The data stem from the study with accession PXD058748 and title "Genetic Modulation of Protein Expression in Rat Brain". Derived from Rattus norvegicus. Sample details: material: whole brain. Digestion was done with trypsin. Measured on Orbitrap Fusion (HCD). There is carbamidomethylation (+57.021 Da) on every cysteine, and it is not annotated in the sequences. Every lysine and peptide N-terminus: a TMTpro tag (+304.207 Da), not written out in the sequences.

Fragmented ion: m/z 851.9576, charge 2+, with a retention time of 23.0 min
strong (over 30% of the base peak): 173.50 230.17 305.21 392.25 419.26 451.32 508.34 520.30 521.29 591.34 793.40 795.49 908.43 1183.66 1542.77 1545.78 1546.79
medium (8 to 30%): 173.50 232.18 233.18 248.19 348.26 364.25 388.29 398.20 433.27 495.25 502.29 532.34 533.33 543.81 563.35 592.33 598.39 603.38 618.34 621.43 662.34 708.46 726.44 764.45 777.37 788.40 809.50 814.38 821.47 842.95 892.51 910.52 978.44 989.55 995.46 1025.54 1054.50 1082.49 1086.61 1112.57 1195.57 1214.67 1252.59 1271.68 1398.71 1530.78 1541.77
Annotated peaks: tag ion = 305.21; a1 = 364.25; b1 = 392.25; y1 = 451.32; b2-18 = 502.29; y2 = 508.34; b2 = 520.30; a3 = 563.35; b3 = 591.34; y3 = 621.43; y4 = 708.46; b5 = 793.40; y5 = 795.49; precursor-18^2 = 842.95; y6-18 = 892.51; b6 = 908.43; y6 = 910.52; b7 = 995.46; y7 = 1025.54; a8 = 1054.50; b8 = 1082.49; y8 = 1112.57; b9 = 1195.57; b10 = 1252.59
Proposed sequence: SQASDDSSLGK
Confidence: firm
Close rivals: n/a
Elemental formula: C58[13C]14H121N15[15N]4O27 | Precursor error: -1.4 ppm | Share of listed intensity explained: 50% | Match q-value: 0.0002 | Protein: GATOR1 complex protein DEPDC5 (Depdc5, A0A8I5YBC5) | Protein positions: 518-528 | Species: Rattus norvegicus | Stretches of unproven order: none